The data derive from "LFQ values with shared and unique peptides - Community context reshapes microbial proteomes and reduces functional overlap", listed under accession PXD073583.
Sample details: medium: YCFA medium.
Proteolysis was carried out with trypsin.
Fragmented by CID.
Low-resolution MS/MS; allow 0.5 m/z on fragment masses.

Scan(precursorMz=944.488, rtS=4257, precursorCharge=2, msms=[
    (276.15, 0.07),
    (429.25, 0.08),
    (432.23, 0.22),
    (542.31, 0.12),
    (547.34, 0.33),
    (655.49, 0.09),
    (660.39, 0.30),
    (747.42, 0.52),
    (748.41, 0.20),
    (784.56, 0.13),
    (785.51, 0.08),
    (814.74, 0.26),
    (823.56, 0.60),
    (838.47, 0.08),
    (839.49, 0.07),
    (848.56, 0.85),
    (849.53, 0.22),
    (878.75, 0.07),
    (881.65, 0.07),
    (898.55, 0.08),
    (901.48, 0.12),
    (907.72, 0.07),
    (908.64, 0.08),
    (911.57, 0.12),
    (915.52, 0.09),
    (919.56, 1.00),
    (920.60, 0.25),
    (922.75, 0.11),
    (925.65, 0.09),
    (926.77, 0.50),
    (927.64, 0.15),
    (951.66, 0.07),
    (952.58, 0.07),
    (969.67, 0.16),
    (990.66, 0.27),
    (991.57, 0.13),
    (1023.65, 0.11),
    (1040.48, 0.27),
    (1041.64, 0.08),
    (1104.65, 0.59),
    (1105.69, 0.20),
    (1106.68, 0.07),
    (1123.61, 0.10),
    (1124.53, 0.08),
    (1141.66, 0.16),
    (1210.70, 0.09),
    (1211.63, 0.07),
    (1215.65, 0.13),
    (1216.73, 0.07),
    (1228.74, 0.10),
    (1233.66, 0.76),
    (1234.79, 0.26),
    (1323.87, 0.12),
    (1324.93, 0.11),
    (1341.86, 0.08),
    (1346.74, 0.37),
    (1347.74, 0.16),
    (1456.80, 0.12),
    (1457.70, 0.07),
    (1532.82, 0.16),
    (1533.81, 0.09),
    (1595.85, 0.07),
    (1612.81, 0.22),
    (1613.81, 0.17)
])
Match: IELGEIENAATSIDGVTR [99%]
Elemental formula: C79H134N22O31
Monoisotopic mass: 1886.9585 Da
Intensity explained: 81%
Precursor neutral mass: 1886.961 Da
Order not fixed by the main ion series: I1-E2, G4-E5, G15-V16, T17-R18
Fragment annotation:
276.15	y2
432.23	y4
542.31	b5
547.34	y5
655.49	b6
660.39	y6
747.42	y7
748.41	y7 isotope
784.56	b7
785.51	b7 isotope
823.56	y16++
848.56	y8
849.53	y8 isotope
881.65	b8-NH3
898.55	b8
901.48	y9-H2O
919.56	y9
920.60	y9 isotope
951.66	b9-H2O
969.67	b9
990.66	y10
991.57	y10 isotope
1023.65	b10-NH3
1040.48	b10
1041.64	b10 isotope
1104.65	y11
1105.69	y11 isotope
1123.61	b11-H2O
1141.66	b11
1210.70	b12-H2O
1215.65	y12-H2O
1228.74	b12
1233.66	y12
1234.79	y12 isotope
1341.86	b13
1346.74	y13
1347.74	y13 isotope
1456.80	b14
1532.82	y15
1533.81	y15 isotope
1595.85	b16-NH3
1612.81	b16
1613.81	b16 isotope